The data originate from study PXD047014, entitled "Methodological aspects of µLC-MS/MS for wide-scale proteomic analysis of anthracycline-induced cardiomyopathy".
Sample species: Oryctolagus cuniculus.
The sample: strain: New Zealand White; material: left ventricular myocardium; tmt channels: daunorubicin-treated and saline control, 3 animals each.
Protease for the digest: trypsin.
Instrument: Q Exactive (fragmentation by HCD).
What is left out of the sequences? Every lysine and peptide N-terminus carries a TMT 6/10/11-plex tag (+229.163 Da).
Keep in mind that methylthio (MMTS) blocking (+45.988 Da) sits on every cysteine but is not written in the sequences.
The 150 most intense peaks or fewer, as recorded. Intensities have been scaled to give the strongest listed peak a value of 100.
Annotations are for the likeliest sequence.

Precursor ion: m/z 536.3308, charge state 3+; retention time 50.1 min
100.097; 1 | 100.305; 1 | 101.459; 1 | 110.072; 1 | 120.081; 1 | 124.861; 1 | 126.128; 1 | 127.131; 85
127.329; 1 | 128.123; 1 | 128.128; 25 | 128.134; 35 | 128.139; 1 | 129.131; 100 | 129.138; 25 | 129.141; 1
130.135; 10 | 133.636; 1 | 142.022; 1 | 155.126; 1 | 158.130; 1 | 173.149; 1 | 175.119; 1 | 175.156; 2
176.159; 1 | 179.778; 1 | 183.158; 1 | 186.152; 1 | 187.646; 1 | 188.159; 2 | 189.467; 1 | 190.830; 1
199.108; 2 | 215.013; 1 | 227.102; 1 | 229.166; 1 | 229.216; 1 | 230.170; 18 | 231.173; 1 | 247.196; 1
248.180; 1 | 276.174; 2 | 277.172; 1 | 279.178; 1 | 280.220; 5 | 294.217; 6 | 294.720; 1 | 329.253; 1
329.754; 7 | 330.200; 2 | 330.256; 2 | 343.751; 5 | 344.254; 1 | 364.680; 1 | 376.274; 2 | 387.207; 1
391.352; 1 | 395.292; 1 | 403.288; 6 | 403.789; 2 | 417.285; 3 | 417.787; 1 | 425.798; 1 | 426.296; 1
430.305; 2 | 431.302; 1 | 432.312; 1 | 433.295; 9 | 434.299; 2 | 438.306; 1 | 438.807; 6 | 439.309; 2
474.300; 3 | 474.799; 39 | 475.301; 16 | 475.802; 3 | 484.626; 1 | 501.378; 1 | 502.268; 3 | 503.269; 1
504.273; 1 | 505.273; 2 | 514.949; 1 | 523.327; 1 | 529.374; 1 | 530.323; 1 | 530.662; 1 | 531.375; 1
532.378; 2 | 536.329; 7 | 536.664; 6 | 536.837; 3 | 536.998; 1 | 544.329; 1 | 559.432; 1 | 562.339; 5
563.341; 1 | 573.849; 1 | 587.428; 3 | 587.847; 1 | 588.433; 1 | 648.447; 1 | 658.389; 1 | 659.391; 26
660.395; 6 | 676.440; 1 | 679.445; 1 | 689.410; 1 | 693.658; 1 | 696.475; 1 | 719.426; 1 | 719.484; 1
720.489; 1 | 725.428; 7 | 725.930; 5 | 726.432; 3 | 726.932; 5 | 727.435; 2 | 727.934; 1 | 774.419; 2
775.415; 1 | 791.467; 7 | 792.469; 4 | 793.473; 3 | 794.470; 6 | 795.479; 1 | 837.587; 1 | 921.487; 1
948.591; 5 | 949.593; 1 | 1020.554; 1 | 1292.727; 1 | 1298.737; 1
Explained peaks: 120.081 immonium F | 126.128 reporter | 127.131 reporter | 128.123 reporter | 128.128 reporter | 128.134 reporter | 128.139 reporter | 129.131 reporter | 129.138 reporter | 129.141 reporter | 130.135 reporter | 199.108 internal PE-CO | 227.102 internal PE | 230.170 tag ion | 231.173 tag ion iso1 | 294.217 b1^2 | 294.720 b1^2 iso1 | 330.200 y4^2 | 343.751 b2^2 | 344.254 b2^2 iso1 | 376.274 y1 | 417.285 b3^2 | 417.787 b3^2 iso1 | 433.295 y2 | 434.299 y2 iso1 | 474.799 b4^2 | 475.301 b4^2 iso1 | 475.802 b4^2 iso2 | 502.268 y7-NH3^2 | 523.327 b5^2 | 530.323 prec-H2O^3 | 530.662 prec-H2O^3 iso1 | 536.329 prec^3 | 536.664 prec^3 iso1 | 536.998 prec^3 iso2 | 544.329 y3-H2O | 559.432 a1 | 562.339 y3 | 563.341 y3 iso1 | 587.428 b1 | 587.847 b6^2 | 588.433 b1 iso1 | 659.391 y4 | 660.395 y4 iso1 | 774.419 y5 | 921.487 y6 | 948.591 b4 | 949.593 b4 iso1 | 1020.554 y7
Proposed sequence: KVFDPEGK - high
Theoretical neutral mass: 1605.9699 Da
Matched intensity: 78%
Backbone bonds with an ion: 7 of 7
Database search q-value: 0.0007
Source protein: Myosin regulatory light chain 2, ventricular/cardiac muscle isoform (MYL2, Q7M2V4)
Precursor neutral mass: 1605.971 Da